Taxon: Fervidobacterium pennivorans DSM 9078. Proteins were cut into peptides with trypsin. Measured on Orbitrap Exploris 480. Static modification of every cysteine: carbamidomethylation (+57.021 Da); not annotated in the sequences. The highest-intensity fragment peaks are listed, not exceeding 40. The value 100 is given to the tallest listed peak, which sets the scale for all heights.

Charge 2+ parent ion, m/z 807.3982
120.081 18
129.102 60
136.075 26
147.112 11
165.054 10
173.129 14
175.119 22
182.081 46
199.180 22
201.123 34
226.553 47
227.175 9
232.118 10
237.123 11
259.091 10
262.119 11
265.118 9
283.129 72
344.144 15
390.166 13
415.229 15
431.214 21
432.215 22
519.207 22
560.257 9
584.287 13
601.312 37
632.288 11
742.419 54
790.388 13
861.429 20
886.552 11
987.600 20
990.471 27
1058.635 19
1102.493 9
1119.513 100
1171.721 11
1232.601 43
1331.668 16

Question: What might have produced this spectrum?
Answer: KVQNMPYEEIVTY 99%

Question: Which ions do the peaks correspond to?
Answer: 136.08 Imm-Y | 173.13 internal-VT-CO | 182.08 y1 | 201.12 internal-VT | 259.09 internal-EE | 265.12 y2-H2O | 283.13 y2 | 390.17 internal-PYE | 431.21 b7²⁺ | 519.21 internal-PYEE | 560.26 b9²⁺ | 584.29 b5-NH3 | 601.31 b5 | 632.29 internal-PYEEI | 861.43 b7 | 990.47 b8 | 1102.49 b9-NH3 | 1119.51 b9 | 1232.60 b10 | 1331.67 b11

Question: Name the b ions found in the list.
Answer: b5, b7, b8, b9, b10 and b11.

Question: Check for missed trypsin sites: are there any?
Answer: 1, on the C-terminal side of K1.

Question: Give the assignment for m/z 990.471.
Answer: That peak, m/z 990.471, is b8: the first 8 residues (KVQNMPYE), charge 1+.